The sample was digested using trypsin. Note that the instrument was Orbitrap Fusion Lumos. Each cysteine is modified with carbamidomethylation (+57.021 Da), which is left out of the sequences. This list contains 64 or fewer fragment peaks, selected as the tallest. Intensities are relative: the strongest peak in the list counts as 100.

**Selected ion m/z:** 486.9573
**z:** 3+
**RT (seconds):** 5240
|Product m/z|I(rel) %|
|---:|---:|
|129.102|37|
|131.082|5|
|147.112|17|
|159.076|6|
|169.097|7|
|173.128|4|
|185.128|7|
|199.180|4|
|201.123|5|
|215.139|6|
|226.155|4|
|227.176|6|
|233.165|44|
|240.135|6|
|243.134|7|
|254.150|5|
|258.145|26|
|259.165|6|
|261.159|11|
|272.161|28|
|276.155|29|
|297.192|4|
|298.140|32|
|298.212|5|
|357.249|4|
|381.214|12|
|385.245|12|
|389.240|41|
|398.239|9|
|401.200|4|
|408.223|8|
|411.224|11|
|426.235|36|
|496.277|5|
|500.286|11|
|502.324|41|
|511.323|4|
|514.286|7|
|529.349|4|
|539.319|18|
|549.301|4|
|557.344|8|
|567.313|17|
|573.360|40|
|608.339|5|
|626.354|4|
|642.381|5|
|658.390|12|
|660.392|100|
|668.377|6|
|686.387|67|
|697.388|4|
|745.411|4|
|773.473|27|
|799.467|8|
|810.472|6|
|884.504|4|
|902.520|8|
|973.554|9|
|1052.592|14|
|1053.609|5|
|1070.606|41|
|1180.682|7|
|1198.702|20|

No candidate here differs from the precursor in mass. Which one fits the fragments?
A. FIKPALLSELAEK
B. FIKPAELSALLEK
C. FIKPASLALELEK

Option: B; peptide: FIKPAELSALLEK. Matched fragment ions of the b and y series: 8 for A, 14 for B and 9 for C.

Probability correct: 99%
Peak assignments: 129.102 y(1)-H2O; 131.082 int. SA-CO; 147.112 y(1); 159.076 int. SA; 169.097 int. PA; 173.128 int. LS-CO; 185.128 int. AL; 199.180 int. LL-CO; 201.123 int. LS; 215.139 int. EL-CO; 226.155 int. KP; 227.176 int. LL; 233.165 a(2); 243.134 int. EL; 254.150 int. LSA-H2O; 258.145 y(2)-H2O; 261.159 b(2); 272.161 int. LSA; 276.155 y(2); 297.192 int. KPA; 298.140 int. PAE; 298.212 int. ALL; 385.245 int. LSAL; 389.240 y(3); 401.200 int. AELS; 411.224 int. PAEL; 426.235 int. KPAE; 502.324 y(4); 529.349 a(5); 557.344 b(5); 573.360 y(5); 642.381 y(6)-H2O; 658.390 a(6); 660.392 y(6); 668.377 b(6)-H2O; 686.387 b(6); 773.473 y(7); 799.467 b(7); 884.504 y(8)-H2O; 902.520 y(8); 973.554 y(9); 1052.592 y(10)-H2O; 1053.609 b(10)-NH3; 1180.682 y(11)-H2O; 1198.702 y(11)